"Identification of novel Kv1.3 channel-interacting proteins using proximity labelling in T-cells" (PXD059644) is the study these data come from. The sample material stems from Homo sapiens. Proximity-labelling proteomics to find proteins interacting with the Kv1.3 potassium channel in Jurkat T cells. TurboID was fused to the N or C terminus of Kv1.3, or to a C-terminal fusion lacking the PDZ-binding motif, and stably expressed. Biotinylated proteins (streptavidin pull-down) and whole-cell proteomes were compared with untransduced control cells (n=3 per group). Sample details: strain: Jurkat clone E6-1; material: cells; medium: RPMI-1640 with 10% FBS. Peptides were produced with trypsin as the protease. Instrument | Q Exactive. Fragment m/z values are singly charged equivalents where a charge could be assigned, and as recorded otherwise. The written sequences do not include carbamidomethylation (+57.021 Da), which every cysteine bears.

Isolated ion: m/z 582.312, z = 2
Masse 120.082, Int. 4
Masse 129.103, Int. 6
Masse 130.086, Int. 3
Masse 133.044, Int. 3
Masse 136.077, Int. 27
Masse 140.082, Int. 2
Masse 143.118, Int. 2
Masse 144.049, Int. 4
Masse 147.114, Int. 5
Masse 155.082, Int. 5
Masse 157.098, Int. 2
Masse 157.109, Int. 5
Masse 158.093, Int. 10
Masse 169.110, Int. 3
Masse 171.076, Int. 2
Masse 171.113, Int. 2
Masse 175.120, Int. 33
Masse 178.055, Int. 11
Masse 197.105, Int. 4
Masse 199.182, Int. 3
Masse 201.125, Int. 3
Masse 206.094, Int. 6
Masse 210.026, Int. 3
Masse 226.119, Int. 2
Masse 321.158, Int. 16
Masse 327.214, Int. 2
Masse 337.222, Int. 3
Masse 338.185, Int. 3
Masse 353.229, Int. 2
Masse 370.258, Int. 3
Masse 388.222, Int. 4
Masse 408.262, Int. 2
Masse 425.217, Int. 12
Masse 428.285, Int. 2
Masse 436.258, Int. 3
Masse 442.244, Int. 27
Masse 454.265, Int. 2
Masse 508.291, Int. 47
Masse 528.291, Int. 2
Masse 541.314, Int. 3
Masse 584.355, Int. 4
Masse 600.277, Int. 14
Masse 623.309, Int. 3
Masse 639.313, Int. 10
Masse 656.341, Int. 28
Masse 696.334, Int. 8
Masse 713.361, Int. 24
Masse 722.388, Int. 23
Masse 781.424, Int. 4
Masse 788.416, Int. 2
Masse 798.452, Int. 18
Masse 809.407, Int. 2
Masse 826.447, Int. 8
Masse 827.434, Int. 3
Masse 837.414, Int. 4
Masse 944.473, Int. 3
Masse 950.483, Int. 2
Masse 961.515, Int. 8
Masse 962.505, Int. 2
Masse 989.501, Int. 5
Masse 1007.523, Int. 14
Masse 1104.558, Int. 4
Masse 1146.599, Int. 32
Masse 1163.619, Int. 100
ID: RGLDVDGIYR (confident)
Mods: none
Elemental formula: C50H82N16O16
Intensity explained: 71%
Bonds covered: 8 of 9
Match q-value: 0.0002
Precursor neutral mass: 1162.609 Da
Peak assignments: 1163.619 = precursor, 508.291 = y_4, 175.120 = y_1, 656.341 = b_6, 136.077 = imm. Y, 442.244 = b_4, 713.361 = b_7, 722.388 = y_6, 798.452 = a_8, 321.158 = y_2-NH3, 1007.523 = y_9, 425.217 = b_4-NH3, 639.313 = b_6-NH3, 158.093 = y_1-NH3, 826.447 = b_8, 696.334 = b_7-NH3, 157.109 = y_1-H2O, 197.105 = b_2-NH3, 837.414 = y_7, 541.314 = b_5, 338.185 = y_2, 171.113 = int GL, 143.118 = int GL-CO, 327.214 = b_3